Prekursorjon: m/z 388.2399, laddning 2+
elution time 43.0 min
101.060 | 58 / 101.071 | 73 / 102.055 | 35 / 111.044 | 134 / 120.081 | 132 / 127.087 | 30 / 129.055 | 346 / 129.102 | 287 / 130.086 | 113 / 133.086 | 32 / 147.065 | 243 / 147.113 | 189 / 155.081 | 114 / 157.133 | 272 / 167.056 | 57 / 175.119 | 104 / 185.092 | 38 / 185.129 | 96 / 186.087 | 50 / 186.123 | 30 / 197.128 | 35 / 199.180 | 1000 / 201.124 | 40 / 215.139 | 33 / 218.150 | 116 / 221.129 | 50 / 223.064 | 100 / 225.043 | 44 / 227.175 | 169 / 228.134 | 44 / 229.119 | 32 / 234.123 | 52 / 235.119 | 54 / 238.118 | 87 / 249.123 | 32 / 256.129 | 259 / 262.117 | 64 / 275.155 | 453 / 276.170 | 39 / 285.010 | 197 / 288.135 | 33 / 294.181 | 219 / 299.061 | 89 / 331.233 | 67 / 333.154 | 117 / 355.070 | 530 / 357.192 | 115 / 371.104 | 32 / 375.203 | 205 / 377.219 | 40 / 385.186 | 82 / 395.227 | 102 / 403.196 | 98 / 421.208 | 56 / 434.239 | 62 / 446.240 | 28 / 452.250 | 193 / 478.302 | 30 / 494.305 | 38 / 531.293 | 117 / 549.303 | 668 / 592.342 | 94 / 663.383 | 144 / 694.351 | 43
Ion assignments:
* 120.081 = F immonium
* 127.087 = internal-PG-CO
* 129.102 = y1-H2O+
* 130.086 = y1-NH3+
* 147.113 = y1+
* 155.081 = internal-PG
* 199.180 = a2+
* 221.129 = internal-TF-CO
* 227.175 = b2+
* 238.118 = internal-PGT-H2O
* 249.123 = internal-TF
* 256.129 = internal-PGT
* 275.155 = y5++
* 276.170 = y2-H2O+
* 294.181 = y2+
* 377.219 = y3-H2O+
* 395.227 = y3+
* 403.196 = internal-PGTF
* 434.239 = y4-H2O+
* 452.250 = y4+
* 531.293 = y5-H2O+
* 549.303 = y5+
Sequences that fit:
1. LLPGTFK | firm
PTMs: none
Calculated monoisotopic mass: 774.4640 Da
Share of listed intensity explained: 52%
Species: Chlamydomonas reinhardtii
Measured neutral mass: 774.465 Da
Residues the ladder does not order: none

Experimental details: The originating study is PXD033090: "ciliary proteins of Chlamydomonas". The sample analysed here came from Chlamydomonas reinhardtii. Conditions of this sample: strain: 21gr (CC-1690, mt+); genotype: wild type; material: cilia. The proteins were cleaved with trypsin. The spectra come from Q Exactive HF, and fragmentation was by HCD.